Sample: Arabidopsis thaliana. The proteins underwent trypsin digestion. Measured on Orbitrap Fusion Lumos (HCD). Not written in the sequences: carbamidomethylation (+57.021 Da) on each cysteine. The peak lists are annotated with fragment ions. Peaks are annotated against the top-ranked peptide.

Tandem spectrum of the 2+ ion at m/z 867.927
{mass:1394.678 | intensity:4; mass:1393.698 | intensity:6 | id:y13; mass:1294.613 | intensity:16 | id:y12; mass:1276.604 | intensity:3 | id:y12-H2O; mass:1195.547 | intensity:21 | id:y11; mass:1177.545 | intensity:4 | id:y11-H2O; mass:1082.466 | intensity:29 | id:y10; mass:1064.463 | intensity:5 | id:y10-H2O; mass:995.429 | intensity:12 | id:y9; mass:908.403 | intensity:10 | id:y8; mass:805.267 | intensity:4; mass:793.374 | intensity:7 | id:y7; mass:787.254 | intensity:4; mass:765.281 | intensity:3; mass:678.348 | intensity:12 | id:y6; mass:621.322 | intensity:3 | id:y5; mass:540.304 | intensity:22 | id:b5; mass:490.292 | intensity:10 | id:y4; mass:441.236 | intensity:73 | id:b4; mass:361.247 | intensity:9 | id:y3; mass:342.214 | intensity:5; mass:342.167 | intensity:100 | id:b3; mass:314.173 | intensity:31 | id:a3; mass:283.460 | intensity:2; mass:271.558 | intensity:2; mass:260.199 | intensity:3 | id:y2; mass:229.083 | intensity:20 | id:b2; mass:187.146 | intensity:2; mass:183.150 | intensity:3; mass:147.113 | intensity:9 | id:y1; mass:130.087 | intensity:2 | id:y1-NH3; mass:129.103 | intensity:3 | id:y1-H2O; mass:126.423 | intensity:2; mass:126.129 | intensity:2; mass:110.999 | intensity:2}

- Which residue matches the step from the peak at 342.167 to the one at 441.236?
  It works out to 99.069, which fits valine (V) (residue mass 99.068).

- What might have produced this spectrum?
  (ac)-GEIVVLSSDDGMETIK [99%]

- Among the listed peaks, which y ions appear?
  y1, y2, y3, y4, y5, y6, y7, y8, y9, y10, y11, y12 and y13.

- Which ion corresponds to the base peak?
  m/z 342.167 is identified as b3, representing the first 3 residues (GEI), charge 1+.

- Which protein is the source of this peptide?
  Two-component response regulator-like APRR9 (APRR9, Q8L500), residues 2 to 17; it is shared, with other genes numbering 4.

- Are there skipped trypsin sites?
  No site was missed.